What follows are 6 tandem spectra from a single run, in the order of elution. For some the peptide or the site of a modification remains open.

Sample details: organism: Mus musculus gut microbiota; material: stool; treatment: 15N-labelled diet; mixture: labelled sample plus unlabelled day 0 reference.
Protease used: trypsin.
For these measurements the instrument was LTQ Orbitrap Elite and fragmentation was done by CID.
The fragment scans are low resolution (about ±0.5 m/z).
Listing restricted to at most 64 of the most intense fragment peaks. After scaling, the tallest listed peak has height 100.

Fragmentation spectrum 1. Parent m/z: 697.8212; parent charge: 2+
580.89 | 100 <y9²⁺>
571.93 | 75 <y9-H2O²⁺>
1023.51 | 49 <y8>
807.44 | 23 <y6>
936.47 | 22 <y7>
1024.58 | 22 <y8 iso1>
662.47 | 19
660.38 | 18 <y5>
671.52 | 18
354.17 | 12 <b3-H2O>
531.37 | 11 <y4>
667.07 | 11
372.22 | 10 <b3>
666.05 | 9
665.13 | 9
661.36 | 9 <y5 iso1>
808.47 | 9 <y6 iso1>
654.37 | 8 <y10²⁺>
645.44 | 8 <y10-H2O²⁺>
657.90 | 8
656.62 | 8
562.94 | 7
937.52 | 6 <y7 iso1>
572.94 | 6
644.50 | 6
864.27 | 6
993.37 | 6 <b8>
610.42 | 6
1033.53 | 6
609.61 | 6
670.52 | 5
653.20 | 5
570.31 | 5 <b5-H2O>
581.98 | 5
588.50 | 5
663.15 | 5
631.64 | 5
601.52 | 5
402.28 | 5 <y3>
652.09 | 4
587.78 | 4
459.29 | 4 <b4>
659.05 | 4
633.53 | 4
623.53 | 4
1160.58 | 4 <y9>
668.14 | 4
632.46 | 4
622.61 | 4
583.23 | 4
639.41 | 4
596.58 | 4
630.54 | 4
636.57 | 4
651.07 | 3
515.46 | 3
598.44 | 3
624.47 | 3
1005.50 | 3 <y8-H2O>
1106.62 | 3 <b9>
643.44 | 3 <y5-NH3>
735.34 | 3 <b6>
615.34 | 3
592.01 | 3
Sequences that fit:
* SFHSEFEEINR [near certain]

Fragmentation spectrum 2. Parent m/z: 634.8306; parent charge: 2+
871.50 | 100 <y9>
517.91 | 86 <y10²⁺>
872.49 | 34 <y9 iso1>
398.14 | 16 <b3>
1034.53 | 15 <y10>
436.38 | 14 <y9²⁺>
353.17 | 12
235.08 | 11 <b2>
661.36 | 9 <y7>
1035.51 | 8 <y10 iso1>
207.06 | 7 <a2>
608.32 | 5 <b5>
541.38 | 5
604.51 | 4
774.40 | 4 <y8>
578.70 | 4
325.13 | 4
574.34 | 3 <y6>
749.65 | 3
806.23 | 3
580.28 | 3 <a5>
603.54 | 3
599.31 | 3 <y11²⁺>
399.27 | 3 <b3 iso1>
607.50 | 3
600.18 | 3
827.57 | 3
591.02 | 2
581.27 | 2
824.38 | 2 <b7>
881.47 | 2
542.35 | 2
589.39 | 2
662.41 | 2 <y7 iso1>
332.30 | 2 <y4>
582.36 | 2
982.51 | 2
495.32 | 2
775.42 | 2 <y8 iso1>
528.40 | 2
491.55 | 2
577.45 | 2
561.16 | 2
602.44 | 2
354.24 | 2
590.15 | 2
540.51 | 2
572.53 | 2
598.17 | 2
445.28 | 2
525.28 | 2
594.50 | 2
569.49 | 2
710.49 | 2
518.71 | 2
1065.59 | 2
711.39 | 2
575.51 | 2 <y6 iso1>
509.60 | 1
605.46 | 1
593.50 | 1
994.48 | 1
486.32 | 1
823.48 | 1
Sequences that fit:
* AYYPISEIGAGK [near certain]

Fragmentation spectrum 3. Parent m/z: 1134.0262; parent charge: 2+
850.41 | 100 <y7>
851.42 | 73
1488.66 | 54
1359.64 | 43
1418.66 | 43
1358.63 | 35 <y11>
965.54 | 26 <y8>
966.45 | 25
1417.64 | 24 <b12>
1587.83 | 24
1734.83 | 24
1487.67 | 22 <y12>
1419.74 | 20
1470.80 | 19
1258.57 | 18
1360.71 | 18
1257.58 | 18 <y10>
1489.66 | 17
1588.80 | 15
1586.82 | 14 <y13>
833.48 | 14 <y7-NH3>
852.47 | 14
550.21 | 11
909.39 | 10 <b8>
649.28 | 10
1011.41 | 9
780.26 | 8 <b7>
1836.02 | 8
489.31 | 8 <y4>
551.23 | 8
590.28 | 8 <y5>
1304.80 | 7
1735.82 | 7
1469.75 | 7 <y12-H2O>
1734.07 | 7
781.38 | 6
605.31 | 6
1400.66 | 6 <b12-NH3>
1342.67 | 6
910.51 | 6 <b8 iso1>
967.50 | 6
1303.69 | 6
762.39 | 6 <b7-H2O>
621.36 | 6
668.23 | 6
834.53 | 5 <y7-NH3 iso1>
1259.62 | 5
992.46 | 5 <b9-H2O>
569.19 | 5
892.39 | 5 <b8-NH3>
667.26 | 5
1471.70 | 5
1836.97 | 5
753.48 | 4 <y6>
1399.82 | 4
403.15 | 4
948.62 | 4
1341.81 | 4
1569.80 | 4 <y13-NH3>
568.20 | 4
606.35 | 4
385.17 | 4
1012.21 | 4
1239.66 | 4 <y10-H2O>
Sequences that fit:
* IN[Deamidated]GFTFVETEYDPYTNEVK [likely]

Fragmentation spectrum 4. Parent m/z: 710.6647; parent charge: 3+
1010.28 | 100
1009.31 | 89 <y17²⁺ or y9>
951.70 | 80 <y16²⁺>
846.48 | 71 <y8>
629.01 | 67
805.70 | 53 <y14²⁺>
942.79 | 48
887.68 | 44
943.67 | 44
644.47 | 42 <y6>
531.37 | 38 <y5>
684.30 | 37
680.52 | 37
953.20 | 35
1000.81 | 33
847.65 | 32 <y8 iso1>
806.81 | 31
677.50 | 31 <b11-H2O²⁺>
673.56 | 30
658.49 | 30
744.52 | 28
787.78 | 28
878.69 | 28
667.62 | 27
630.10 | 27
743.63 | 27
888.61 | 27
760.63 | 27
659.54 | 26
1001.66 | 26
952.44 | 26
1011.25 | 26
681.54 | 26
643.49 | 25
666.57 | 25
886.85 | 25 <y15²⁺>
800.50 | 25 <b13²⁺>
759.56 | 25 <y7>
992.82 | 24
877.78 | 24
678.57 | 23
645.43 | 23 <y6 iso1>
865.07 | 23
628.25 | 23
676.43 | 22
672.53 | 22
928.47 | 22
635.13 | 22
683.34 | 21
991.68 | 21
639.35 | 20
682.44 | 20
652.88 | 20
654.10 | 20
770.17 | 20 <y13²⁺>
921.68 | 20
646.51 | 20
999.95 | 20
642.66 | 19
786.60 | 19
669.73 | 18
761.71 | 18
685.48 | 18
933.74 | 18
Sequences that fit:
* IDEYAENTYYSDIISALK, carrying a sodium ion in place of a proton (+21.982 Da) at an undetermined site [very likely]

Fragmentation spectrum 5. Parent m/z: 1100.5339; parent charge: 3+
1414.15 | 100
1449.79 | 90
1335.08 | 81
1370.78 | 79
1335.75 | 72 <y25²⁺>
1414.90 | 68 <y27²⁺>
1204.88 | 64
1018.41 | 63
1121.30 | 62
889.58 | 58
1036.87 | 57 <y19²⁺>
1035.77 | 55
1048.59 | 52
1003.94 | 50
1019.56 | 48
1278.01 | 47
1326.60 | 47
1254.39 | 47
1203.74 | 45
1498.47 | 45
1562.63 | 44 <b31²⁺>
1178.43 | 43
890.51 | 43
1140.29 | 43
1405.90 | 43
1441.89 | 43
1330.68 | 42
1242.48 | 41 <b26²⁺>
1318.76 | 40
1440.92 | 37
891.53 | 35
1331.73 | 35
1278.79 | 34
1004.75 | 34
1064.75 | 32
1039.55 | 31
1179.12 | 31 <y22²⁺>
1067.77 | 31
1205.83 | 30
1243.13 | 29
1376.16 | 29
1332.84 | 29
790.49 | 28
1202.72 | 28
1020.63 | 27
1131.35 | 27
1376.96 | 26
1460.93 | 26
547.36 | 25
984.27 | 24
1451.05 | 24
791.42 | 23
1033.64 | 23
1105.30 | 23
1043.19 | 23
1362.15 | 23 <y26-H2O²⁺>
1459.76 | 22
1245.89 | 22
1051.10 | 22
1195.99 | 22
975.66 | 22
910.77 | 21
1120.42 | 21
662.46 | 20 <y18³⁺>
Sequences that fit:
* GLTQASANAQDGISAVQTAEGALTEVHDM[Oxidation]LQR isolated at M+1 [likely]
* GLTQASANAQDGISAVQTAEGALTEVH[Oxidation]DMLQR isolated at M+1 [long shot]
* GLTQ[Deamidated]ASANAQDGISAVQTAEGALTEVHDM[Oxidation]LQR [long shot]

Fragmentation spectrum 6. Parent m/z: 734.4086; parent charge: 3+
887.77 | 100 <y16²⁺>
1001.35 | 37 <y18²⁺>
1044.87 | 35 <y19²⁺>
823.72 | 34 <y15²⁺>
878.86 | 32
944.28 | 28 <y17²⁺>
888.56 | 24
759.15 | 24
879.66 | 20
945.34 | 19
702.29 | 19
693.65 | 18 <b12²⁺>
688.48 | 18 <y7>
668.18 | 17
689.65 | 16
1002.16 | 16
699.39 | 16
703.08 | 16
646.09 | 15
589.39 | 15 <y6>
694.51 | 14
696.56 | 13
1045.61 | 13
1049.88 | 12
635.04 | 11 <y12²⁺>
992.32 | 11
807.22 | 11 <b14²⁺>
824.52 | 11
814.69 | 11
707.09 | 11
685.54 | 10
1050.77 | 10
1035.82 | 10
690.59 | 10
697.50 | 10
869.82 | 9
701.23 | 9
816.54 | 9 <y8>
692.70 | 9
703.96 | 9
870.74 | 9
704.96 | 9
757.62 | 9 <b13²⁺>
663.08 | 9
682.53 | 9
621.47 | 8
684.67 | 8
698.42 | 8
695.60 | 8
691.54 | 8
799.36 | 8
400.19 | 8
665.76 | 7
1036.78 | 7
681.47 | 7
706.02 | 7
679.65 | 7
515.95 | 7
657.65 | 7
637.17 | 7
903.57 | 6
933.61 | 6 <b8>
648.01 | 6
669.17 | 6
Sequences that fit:
* ISNIQEILPLLEQVVQSGAK with a sodium ion in place of a proton (+21.982 Da) (unlocalised) [very likely]